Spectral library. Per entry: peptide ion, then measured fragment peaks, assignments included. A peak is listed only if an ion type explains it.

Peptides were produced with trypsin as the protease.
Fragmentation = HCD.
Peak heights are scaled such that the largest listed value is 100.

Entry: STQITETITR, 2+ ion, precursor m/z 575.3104
- 720.39 100 (y6)
- 101.07 81 (imm(Q))
- 833.47 50 (y7)
- 171.08 39 (b2-H2O)
- 299.14 32 (b3-H2O)
- 84.05 31 (imm(E-H2O))
- 490.30 24 (y4)
- 86.10 24 (imm(L/I))
- 175.12 22 (y1)
- 619.34 21 (y5)
- 472.26 20 (y8-H2O^2)
- 961.53 19 (y8)
- 161.09 18 (a2)
- 189.09 18 (b2)
- 317.15 18 (b3)
- 214.15 16 (int(QI-CO))
- 944.51 11 (y8-NH3)
- 197.13 11 (int(IT-H2O))
- 276.17 10 (y2)
- 215.14 9 (int(IT))
- 102.06 8 (imm(E))
- 389.25 8 (y3)
- 230.11 8 (int(TQ))
- 212.10 5 (int(TQ-H2O))
- 231.10 5 (int(TE))
- 242.15 4 (int(QI))
- 259.14 4 (y2-NH3)
- 314.14 4 (int(TET-H2O))
- 702.38 3 (y6-H2O)
- 332.15 3 (int(TET))
Confidence: 99%

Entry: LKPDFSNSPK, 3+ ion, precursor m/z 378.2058
- 129.10 100 (y1-H2O)
- 120.08 84 (imm(F))
- 86.10 82 (imm(L/I))
- 84.08 60 (imm(K-NH3))
- 244.17 48 (y2)
- 213.09 27 (int(PD))
- 532.27 21 (y5)
- 147.11 20 (y1)
- 331.20 17 (y3)
- 445.24 12 (y4)
- 185.09 12 (int(SP))
- 130.09 11 (y1-NH3)
- 226.16 11 (y2-H2O)
- 87.06 8 (imm(N))
- 428.21 8 (y4-NH3)
- 242.19 8 (b2)
- 794.37 8 (y7)
- 360.16 7 (int(PDF))
- 891.42 7 (y8)
- 679.34 6 (y6)
- 510.26 6 (y9^2)
- 341.18 6 (int(KPD))
- 101.11 5 (imm(K))
- 157.10 5 (y3-H2O^2)
- 427.23 5 (y4-H2O)
- 515.25 5 (y5-NH3)
- 501.75 4 (y9-NH3^2)
- 202.08 4 (int(SN))
- 227.64 4 (b4^2)
- 514.26 3 (y5-H2O)
- 313.19 3 (y3-H2O)
- 446.22 3 (y8^2)
- 454.27 3 (b4)
- 88.04 3 (imm(D))
Confidence: 99%

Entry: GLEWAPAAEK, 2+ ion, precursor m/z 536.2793
- 143.12 100 (a2)
- 86.10 81 (imm(L/I))
- 515.28 66 (y5)
- 171.11 50 (b2)
- 586.32 30 (y6)
- 102.06 26 (imm(E))
- 159.09 19 (imm(W))
- 772.39 17 (y7)
- 369.18 15 (int(PAAE))
- 240.13 15 (int(APA))
- 147.11 14 (y1)
- 84.05 14 (imm(E-H2O))
- 129.10 14 (y1-H2O)
- 258.15 13 (y5^2)
- 347.19 13 (y3)
- 169.10 10 (int(AP))
- 215.14 10 (int(LE-CO))
- 84.08 10 (imm(K-NH3))
- 225.12 9 (int(LE-H2O))
- 901.44 8 (y8)
- 130.09 7 (y1-NH3)
- 418.23 6 (y4)
- 276.15 6 (y2)
- 300.16 6 (b3)
- 243.13 5 (int(LE))
- 141.10 5 (int(AP-CO))
- 311.17 4 (int(APAA))
- 497.27 4 (y5-H2O)
Confidence: 99%